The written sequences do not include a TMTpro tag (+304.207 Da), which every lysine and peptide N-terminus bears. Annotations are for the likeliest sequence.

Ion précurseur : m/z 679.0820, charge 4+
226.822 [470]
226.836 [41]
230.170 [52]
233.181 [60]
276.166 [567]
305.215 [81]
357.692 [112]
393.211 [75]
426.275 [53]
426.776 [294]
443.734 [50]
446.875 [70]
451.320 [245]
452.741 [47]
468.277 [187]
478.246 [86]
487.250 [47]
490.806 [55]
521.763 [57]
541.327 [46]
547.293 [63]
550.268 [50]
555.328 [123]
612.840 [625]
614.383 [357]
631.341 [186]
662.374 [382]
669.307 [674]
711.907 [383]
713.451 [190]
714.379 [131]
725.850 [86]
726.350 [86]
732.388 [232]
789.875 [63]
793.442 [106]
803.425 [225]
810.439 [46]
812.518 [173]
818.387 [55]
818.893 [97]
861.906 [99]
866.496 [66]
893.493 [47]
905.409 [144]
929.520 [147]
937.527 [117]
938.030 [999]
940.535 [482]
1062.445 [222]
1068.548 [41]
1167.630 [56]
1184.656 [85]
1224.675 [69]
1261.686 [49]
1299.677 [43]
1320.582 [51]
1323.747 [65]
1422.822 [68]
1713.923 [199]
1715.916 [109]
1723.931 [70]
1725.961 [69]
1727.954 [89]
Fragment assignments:
| m/z | ion |
|---|---|
| 276.166 | y2+ |
| 305.215 | intact tag |
| 468.277 | b1+ |
| 547.293 | y4+ |
| 631.341 | b2+ |
| 669.307 | y12++ |
| 714.379 | b3-H2O+ |
| 725.850 | y13++ |
| 726.350 | y13++ 13C |
| 732.388 | b3+ |
| 789.875 | y14++ |
| 803.425 | b4+ |
| 818.387 | y15++ |
| 818.893 | y15++ 13C |
| 861.906 | y16++ |
| 1320.582 | y12-NH3+ |
Suggested sequence: YYTATSSGQLPSGSSPYDRDTR, probability 0.99
Molecular formula: C110[13C]7H178N30[15N]2O42 | Calculated monoisotopic mass: 2712.2952 Da | Mass error: +1.4 ppm | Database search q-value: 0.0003
Looks chimeric with: KDQEDVVYK (3+, m/z 679.40): y1+ 451.320, y2+ 614.383, y3+ 713.451, y4+ 812.518, b5+ 1224.675, y8+ 1299.677, b6+ 1323.747

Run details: Proteolysis: trypsin. Acquisition instrument: Orbitrap Fusion Lumos.